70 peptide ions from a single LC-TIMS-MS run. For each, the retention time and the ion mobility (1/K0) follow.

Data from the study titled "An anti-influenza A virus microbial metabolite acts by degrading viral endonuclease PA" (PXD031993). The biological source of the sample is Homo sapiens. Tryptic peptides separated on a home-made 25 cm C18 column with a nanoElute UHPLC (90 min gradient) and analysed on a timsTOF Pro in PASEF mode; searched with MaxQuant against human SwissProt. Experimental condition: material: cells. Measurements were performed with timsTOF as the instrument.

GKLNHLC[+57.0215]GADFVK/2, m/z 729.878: 22.3 min, 1/K0 1.024
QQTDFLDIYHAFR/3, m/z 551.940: 66.6 min, 1/K0 0.857
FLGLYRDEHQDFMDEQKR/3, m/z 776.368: 38.3 min, 1/K0 0.975
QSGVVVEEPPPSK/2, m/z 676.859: 18.9 min, 1/K0 0.952
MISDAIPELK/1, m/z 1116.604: 48.8 min, 1/K0 1.313
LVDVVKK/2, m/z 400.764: 10.5 min, 1/K0 0.769
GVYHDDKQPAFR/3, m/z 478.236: 10.7 min, 1/K0 0.812
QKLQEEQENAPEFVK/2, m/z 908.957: 23.7 min, 1/K0 1.132
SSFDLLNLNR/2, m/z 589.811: 60.4 min, 1/K0 0.897
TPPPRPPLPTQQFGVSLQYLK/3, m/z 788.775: 66.2 min, 1/K0 0.943
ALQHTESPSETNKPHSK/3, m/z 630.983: 6.5 min, 1/K0 0.860
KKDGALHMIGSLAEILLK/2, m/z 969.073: 76.5 min, 1/K0 1.227
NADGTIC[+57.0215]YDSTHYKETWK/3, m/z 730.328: 27.3 min, 1/K0 0.947
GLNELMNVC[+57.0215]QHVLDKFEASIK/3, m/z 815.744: 80.9 min, 1/K0 1.022
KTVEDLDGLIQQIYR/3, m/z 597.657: 69.3 min, 1/K0 0.890
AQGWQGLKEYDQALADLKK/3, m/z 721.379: 53.7 min, 1/K0 0.980
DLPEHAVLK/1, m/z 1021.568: 22.5 min, 1/K0 1.226
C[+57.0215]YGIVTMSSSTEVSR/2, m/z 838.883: 39.0 min, 1/K0 1.068
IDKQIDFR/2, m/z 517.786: 18.8 min, 1/K0 0.861
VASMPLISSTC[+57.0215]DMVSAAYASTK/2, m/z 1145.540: 75.4 min, 1/K0 1.289
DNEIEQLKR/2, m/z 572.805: 15.8 min, 1/K0 0.895
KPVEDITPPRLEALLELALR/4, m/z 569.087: 83.9 min, 1/K0 0.789
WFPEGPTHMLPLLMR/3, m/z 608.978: 78.7 min, 1/K0 0.821
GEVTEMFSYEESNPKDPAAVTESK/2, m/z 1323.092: 45.6 min, 1/K0 1.345
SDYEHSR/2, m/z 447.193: 5.2 min, 1/K0 0.798
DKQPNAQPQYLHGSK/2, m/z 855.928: 8.8 min, 1/K0 1.061
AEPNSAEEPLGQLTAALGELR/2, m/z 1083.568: 83.2 min, 1/K0 1.229
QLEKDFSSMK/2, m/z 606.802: 18.0 min, 1/K0 0.966
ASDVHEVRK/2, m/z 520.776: 4.3 min, 1/K0 0.842
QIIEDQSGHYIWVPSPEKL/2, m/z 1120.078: 62.4 min, 1/K0 1.272
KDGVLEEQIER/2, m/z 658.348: 20.3 min, 1/K0 0.962
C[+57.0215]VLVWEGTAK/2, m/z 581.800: 42.7 min, 1/K0 0.905
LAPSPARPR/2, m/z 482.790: 7.5 min, 1/K0 0.862
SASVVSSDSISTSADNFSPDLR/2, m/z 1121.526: 51.2 min, 1/K0 1.229
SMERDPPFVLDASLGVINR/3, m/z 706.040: 68.1 min, 1/K0 0.880
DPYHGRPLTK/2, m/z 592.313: 7.7 min, 1/K0 0.921
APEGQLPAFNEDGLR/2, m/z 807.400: 48.5 min, 1/K0 1.042
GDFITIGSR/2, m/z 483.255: 38.8 min, 1/K0 0.832
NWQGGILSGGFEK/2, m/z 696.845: 53.2 min, 1/K0 0.987
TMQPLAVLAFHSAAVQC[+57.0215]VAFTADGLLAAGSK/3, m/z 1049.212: 88.3 min, 1/K0 1.123
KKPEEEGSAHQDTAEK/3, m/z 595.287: 3.9 min, 1/K0 0.845
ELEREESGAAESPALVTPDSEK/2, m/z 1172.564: 28.3 min, 1/K0 1.258
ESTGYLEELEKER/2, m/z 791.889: 38.9 min, 1/K0 1.076
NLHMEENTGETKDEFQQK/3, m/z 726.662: 16.4 min, 1/K0 1.004
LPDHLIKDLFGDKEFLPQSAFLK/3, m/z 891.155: 78.8 min, 1/K0 1.044
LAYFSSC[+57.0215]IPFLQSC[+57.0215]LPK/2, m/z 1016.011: 82.3 min, 1/K0 1.193
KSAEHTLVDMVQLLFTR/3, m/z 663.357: 84.0 min, 1/K0 0.867
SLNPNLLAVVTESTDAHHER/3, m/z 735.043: 58.0 min, 1/K0 0.996
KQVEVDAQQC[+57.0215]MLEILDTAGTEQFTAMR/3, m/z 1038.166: 81.2 min, 1/K0 1.047
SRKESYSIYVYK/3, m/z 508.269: 21.0 min, 1/K0 0.854
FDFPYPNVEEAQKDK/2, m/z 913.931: 50.1 min, 1/K0 1.125
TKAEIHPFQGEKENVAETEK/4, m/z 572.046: 14.3 min, 1/K0 0.885
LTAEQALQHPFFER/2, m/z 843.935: 52.1 min, 1/K0 1.144
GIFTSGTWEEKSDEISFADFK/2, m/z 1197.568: 70.4 min, 1/K0 1.339
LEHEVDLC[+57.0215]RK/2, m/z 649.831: 10.2 min, 1/K0 0.965
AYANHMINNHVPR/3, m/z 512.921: 12.5 min, 1/K0 0.830
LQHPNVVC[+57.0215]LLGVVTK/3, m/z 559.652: 62.7 min, 1/K0 0.806
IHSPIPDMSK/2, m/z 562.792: 26.2 min, 1/K0 0.904
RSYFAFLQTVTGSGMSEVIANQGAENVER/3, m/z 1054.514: 78.2 min, 1/K0 1.069
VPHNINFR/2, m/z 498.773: 17.1 min, 1/K0 0.845
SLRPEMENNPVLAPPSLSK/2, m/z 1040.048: 47.5 min, 1/K0 1.219
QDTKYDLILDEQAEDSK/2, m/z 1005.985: 38.9 min, 1/K0 1.156
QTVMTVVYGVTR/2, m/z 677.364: 50.5 min, 1/K0 0.970
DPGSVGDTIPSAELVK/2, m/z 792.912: 47.8 min, 1/K0 1.067
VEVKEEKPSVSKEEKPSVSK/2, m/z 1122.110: 7.6 min, 1/K0 1.255
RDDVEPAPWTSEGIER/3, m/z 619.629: 37.6 min, 1/K0 0.831
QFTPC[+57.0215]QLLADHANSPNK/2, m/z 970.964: 42.9 min, 1/K0 1.169
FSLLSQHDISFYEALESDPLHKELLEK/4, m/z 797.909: 77.1 min, 1/K0 0.988
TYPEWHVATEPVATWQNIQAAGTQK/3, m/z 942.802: 61.9 min, 1/K0 1.028
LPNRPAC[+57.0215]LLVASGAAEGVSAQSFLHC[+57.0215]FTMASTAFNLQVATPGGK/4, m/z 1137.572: 85.0 min, 1/K0 1.109